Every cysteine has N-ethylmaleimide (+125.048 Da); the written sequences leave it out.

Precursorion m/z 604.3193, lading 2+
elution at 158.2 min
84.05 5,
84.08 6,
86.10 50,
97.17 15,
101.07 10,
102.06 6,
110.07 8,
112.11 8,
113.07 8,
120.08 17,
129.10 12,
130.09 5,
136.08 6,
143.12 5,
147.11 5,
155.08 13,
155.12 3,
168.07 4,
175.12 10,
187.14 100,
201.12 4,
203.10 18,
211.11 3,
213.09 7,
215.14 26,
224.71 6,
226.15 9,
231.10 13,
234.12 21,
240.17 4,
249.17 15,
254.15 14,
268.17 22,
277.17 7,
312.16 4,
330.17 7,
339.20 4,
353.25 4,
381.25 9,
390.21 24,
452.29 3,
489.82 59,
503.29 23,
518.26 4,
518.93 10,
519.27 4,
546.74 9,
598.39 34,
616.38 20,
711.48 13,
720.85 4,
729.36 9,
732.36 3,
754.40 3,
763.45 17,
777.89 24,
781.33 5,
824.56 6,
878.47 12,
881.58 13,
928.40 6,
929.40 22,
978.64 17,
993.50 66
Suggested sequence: TLDDFILGSAR - 99%
Share of listed intensity explained: 42%
Bond coverage: 7 of 10
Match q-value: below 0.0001
Order not shown by the fragments: T1-L2, G8-A10
Fragment assignments: 175.12 [y1 +R], 390.21 [y4 +GSA], 503.29 [y5 +L], 616.38 [y6 +I], 763.45 [y7 +F], 878.47 [y8 +D], 993.50 [y9 +D], 215.14 [b2 +TL], 330.17 [b3 +D], 312.16 [b3-H2O], 187.14 [a2], 86.10 [Imm-L/I], 120.08 [Imm-F]
Looks chimeric with: TEPGILPLQLK (2+, m/z 604.87): 147.11 [y1], 231.10 [b2], 598.39 [y5], 711.48 [y6], 824.56 [y7], 881.58 [y8], 978.64 [y9]

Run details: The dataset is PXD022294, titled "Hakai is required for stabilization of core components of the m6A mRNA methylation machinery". The sample analysed here came from Drosophila melanogaster. Conditions of this sample: strain: S2R+; material: cells; genotype: control knockdown (lacZ dsRNA). Peptides were generated by digestion with trypsin. Peptides were fragmented with HCD and the spectra were recorded on Q Exactive Plus.